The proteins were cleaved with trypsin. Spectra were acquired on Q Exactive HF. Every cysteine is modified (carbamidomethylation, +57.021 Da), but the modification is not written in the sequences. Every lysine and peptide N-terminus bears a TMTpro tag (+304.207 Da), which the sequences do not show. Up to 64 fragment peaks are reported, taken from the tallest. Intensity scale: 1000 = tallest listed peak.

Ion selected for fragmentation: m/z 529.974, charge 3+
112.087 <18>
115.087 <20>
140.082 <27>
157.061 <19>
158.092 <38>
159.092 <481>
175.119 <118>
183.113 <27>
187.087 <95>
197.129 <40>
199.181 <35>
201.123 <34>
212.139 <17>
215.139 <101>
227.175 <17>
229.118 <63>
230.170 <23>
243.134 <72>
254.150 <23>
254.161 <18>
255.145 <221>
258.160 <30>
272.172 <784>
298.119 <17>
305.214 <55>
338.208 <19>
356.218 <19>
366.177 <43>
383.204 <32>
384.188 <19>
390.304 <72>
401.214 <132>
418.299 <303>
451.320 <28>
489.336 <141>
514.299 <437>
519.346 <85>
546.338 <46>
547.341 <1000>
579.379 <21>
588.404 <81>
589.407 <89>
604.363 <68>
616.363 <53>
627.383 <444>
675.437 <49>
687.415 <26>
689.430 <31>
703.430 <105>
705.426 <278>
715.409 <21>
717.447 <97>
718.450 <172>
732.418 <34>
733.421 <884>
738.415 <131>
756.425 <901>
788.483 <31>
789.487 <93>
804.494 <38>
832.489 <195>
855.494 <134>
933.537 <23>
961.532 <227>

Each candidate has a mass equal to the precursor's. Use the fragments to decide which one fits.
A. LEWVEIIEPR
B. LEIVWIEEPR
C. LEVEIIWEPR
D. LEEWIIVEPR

A, sequence LEWVEIIEPR.

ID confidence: 0.99
Identified fragments: b2 at 547.341, y6 at 756.425, b3 at 733.421, y2 at 272.172, Imm-W at 159.092, y5 at 627.383, y4 at 514.299, b1 at 418.299, a3 at 705.426, b5 at 961.532, y2-NH3 at 255.145, b4 at 832.489, y7 at 855.494, y3 at 401.214, y6-H2O at 738.415, y1 at 175.119, int EI-CO at 215.139, a2 at 519.346, a1 at 390.304, int EI at 243.134, int VE at 229.118, cleaved tag at 305.214, y1-NH3 at 158.092, a4 at 804.494, int II-CO at 199.181, int VE-CO at 201.123, y3-H2O at 383.204, a5 at 933.537, b3-H2O at 715.409, int EII-H2O at 338.208, y3-NH3 at 384.188, int EII at 356.218, y2-H2O at 254.161, Imm-R-NH3 at 112.087, int II at 227.175